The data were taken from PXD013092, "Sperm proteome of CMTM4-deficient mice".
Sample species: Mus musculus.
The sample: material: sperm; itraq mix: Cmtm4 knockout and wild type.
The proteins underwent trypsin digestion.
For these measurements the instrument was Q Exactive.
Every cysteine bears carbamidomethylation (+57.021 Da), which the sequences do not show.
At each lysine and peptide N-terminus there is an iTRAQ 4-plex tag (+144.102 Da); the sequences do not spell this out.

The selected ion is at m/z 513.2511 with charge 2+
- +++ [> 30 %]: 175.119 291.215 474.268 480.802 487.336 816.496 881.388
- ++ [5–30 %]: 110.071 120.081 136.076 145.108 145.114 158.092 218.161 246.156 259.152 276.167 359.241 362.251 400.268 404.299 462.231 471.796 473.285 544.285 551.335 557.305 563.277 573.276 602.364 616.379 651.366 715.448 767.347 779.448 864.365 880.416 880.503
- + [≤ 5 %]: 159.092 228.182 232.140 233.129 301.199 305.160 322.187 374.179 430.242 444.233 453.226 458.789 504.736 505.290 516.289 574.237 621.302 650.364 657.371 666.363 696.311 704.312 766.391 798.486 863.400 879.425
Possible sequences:
1. NANEMFR, probability 90%
Monoisotopic mass: 1024.4882 Da
Precursor error: -0.5 ppm
Explained intensity: 16%
Cleavages seen: 6 of 6
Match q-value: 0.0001
Protein's organism: Mus musculus
Precursor neutral mass: 1024.488 Da
Fragment annotation:
m/z 120.081: imm(F)
m/z 145.108: cleaved tag
m/z 158.092: y1-17
m/z 175.119: y1
m/z 259.152: b1
m/z 305.160: y2-17
m/z 322.187: y2
m/z 444.233: b3
m/z 453.226: y3
m/z 504.736: p-17^2
m/z 573.276: b4
m/z 696.311: y5
m/z 704.312: b5
m/z 767.347: y6